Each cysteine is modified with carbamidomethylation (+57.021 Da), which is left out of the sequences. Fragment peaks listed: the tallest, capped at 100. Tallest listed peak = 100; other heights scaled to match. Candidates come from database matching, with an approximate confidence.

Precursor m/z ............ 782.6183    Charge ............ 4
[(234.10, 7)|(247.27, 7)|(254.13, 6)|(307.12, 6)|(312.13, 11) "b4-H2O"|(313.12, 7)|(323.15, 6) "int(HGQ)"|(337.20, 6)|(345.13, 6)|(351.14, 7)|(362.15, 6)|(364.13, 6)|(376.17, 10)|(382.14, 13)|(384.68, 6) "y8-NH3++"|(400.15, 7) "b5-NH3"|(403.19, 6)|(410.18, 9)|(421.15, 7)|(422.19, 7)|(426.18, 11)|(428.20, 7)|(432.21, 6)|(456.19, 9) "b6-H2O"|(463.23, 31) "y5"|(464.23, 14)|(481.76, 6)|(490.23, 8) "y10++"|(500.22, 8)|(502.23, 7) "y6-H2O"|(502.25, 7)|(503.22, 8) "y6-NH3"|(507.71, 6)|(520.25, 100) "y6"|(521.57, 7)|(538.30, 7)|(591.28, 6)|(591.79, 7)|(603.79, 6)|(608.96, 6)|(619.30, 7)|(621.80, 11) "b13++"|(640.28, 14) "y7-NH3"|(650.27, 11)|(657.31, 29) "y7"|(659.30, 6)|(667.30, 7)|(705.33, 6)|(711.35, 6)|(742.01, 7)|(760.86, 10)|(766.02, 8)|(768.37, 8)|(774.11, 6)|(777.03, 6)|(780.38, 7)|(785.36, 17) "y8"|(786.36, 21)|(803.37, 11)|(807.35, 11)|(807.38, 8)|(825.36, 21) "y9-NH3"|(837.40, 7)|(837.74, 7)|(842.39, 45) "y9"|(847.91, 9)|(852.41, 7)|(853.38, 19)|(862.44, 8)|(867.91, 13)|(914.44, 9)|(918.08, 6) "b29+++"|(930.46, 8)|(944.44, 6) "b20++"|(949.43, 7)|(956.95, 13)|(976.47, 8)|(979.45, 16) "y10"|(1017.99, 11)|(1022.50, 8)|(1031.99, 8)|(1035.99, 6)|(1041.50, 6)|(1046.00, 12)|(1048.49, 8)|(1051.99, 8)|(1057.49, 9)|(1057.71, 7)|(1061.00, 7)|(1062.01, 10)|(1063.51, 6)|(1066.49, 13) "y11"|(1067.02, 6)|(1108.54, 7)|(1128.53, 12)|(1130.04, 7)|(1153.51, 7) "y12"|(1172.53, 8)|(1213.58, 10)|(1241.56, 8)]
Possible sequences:
* QGSGSGQSPSRGRHGSGLGHSSSHGQHGSGSGR (confidence 0.90)
Monoisotopic mass: 3126.4185 Da
Error: +8.2 ppm
Source protein: Hornerin (HRNR, Q86YZ3)
Organism: Homo sapiens
Measured neutral mass: 3126.444 Da
Stretches of unproven order: Q1-R13, H14-H20, G30-R33

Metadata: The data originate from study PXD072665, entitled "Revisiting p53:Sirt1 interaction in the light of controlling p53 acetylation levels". Organism(s): Homo sapiens. Experimental condition: material: recombinant Sirt1; treatment: DSBU cross-linking; extract: AspN and trypsin digest. For digestion, trypsin was used.